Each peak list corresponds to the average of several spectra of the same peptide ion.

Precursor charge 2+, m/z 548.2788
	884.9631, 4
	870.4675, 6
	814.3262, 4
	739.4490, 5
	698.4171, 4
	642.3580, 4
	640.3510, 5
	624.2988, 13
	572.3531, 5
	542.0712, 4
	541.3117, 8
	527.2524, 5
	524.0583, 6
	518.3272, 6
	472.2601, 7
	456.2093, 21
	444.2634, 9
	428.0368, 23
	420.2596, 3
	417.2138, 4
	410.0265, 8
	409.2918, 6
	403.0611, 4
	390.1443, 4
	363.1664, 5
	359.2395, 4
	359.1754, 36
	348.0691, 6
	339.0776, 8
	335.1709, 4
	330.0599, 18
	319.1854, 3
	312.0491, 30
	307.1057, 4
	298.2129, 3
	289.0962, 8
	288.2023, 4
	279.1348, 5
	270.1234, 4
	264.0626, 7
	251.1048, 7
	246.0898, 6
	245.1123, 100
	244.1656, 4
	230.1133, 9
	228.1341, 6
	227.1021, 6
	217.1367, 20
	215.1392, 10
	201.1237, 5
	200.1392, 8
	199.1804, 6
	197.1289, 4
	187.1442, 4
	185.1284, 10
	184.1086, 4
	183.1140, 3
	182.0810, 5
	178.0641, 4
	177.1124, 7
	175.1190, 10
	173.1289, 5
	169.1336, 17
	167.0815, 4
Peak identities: 245.1123 is y2 +PE; 456.2093 is y4 +PN; 527.2524 is y5 +A; 624.2988 is y6 +P; 359.1754 is b3 +LMN; 472.2601 is b4 +L; 640.3510 is b6 +PA; 227.1021 is y2-18; 217.1367 is a2; 444.2634 is a4
Candidates, best first:
- LMNLPAPNPE | 99%
Modifications: none
Chemical formula: C48H78N12O15S
Theoretical neutral mass: 1094.5430 Da
Intensity explained: 39%
Bonds covered: 5 of 9
Protein match: Acetyl-coenzyme A carboxylase carboxyl transferase subunit beta (accD, P0A9Q5)
Location: 277-286
Species: Escherichia coli
Residues whose order the peaks leave open: L1-N3, P7-N8, P9-E10

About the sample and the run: The sample under study is from Escherichia coli. Tandem mass spectra were obtained by HCD.